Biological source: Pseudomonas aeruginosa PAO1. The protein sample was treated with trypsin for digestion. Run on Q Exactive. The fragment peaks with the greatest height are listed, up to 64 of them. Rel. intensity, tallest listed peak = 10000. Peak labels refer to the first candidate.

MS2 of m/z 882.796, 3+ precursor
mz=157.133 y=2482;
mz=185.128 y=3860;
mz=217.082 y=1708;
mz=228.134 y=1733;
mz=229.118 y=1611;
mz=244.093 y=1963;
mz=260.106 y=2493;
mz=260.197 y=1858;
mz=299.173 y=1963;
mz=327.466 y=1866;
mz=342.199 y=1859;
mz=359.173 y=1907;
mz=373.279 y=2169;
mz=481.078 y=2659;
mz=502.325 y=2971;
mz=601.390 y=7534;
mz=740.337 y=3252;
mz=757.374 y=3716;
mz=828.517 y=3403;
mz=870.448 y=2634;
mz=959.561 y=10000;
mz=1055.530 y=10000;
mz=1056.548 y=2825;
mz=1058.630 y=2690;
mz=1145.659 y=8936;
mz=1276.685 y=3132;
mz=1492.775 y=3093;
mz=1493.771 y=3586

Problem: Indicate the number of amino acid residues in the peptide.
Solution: Length: 24 residues.

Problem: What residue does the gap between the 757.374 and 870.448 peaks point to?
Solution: Subtraction gives 113.074, which matches the residue mass of leucine or isoleucine (L/I) (113.084).

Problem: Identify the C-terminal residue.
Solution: It is lysine (K).

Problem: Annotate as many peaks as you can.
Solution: y2 260.197; y3 373.279; y4 502.325; y5 601.390; y7 828.517; y8 959.561; y9 1058.630; y10 1145.659; y11 1276.685; y13 1492.775; b2 185.128; b7 757.374; b8 870.448; b10 1055.530; b7-NH3 740.337; a2 157.133; SE internal 217.082; IN internal 228.134; DI internal 229.118; NE internal 244.093; MQ internal 260.106; INA internal 299.173; VMQ internal 359.173; y13 isotope 1493.771

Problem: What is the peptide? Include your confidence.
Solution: ALTNEDIINAVSEMSVMQVVELIK, probability 99%